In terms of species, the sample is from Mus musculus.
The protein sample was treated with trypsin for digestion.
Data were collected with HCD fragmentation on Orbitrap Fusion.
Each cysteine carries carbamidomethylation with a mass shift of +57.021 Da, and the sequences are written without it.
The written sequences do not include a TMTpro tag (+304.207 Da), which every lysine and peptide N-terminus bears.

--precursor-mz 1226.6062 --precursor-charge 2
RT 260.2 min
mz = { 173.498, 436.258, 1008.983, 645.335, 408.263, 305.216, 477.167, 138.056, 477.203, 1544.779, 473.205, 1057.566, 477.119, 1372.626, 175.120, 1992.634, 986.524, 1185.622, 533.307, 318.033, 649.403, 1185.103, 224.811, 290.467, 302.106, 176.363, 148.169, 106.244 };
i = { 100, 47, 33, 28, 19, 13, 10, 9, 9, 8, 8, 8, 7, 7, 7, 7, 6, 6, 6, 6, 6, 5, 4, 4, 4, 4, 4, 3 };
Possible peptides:
1. MPPYDEETQAIIDAAQEAR [fairly high]
Modifications: only the fixed ones | Formula: C99[13C]7H167N25[15N]2O37S | Calculated mass: 2451.1912 Da | Precursor mass error: +2.7 ppm | Bonds covered: 8 of 18 | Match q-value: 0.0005 | Protein: Glucosidase 2 subunit beta (Prkcsh, O08795) | Taxon: Mus musculus
Explained peaks: 436.258 b1, 1008.983 y18++, 645.335 y6, 408.263 a1, 305.216 whole tag, 1544.779 y14, 473.205 PPYD internal, 1057.566 y10, 175.120 y1, 986.524 y9, 1185.622 y11, 533.307 b2